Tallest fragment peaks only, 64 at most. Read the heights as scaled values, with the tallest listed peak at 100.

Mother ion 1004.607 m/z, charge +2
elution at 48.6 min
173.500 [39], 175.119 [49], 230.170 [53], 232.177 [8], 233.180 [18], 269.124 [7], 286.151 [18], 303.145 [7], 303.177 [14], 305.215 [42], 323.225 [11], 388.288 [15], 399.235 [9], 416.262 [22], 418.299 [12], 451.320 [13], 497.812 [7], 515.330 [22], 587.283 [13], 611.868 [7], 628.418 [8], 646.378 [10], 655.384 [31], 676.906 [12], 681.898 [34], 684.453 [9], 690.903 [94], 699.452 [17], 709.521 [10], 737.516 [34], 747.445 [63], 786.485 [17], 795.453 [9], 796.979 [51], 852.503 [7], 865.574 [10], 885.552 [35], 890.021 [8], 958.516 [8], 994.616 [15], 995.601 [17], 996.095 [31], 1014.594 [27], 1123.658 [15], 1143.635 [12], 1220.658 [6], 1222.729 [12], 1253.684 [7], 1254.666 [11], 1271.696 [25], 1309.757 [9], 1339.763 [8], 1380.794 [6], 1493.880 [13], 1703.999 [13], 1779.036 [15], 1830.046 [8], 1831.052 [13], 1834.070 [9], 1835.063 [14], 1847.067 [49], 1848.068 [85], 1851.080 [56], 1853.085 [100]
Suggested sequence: (+304.21)-K(+304.21)QEEVSAIVIQR, 0.99
Modifications: a TMTpro tag on the N-terminus and a TMTpro tag on K1 | Elemental formula: C76[13C]14H156N20[15N]4O26 | Monoisotopic mass: 2007.1974 Da | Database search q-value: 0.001 | Protein: Sodium channel protein type 2 subunit alpha (Scn2a, P04775) | Neutral mass: 2007.199 Da
Peak assignments: 175.12: y1, 303.18: y2, 416.26: y3, 515.33: y4, 628.42: y5, 699.45: y6, 786.49: y7, 885.55: y8, 1014.59: y9, 1143.64: y10, 1271.70: y11, 737.52: b1, 865.57: b2, 994.62: b3, 1123.66: b4, 1222.73: b5, 1309.76: b6, 655.38: b6^2, 1380.79: b7, 690.90: b7^2, 1493.88: b8, 747.45: b8^2, 796.98: b9^2, 286.15: y2-17, 399.24: y3-17, 1253.68: y11-18, 1254.67: y11-17, 646.38: b6-18^2, 681.90: b7-18^2, 709.52: a1, 995.60: prec-18^2, 996.10: prec-17^2, 305.22: intact tag

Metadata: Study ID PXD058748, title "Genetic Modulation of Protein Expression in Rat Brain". The sample analysed here came from Rattus norvegicus. Recorded for this sample: material: whole brain. Peptides were generated by digestion with trypsin. Peptides were fragmented with HCD and the spectra were recorded on Orbitrap Fusion.